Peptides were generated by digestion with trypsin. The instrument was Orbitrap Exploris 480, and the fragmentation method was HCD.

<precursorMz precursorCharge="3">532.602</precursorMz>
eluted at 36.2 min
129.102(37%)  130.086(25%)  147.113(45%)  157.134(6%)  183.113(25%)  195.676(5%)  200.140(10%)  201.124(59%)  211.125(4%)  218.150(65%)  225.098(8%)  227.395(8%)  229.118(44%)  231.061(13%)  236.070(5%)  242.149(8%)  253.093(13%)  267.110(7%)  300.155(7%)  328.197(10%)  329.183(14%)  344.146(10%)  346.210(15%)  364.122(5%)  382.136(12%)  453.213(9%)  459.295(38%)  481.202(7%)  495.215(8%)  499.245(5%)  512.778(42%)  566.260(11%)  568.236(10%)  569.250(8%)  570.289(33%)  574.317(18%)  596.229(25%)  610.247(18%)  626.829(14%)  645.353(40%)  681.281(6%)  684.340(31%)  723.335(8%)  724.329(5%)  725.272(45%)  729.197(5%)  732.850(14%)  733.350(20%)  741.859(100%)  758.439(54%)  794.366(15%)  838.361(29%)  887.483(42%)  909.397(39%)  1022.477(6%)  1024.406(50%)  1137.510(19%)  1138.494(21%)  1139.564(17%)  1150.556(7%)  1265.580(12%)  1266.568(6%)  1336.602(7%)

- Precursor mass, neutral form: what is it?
  Neutral mass = 3 × (m/z − 1.00728) = 1594.784 Da.

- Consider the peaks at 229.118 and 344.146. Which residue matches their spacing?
  Measured gap 115.028 versus residue mass 115.027: a match to aspartate (D).

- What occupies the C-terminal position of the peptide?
  Lysine, i.e. K.

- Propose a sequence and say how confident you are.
  IDDIDHEIADLQAK [secure]

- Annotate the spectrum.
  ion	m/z
y1-H2O	129.102
y1-NH3	130.086
y1	147.113
y2-H2O	200.140
a2	201.124
y2	218.150
internal DH-CO	225.098
b2	229.118
internal DD	231.061
internal LQ	242.149
internal DH	253.093
internal HE	267.110
internal IAD	300.155
y3-H2O	328.197
y3-NH3	329.183
b3	344.146
y3	346.210
internal DHE	382.136
y4	459.295
internal DIDH	481.202
y9^2+	512.778
b10^2+	569.250
y10^2+	570.289
y5	574.317
y11^2+	626.829
y6	645.353
y12^2+	684.340
y13-H2O^2+	732.850
y13-NH3^2+	733.350
y13^2+	741.859
y7	758.439
b7	838.361
y8	887.483
b9	1022.477
b10	1137.510
y10	1139.564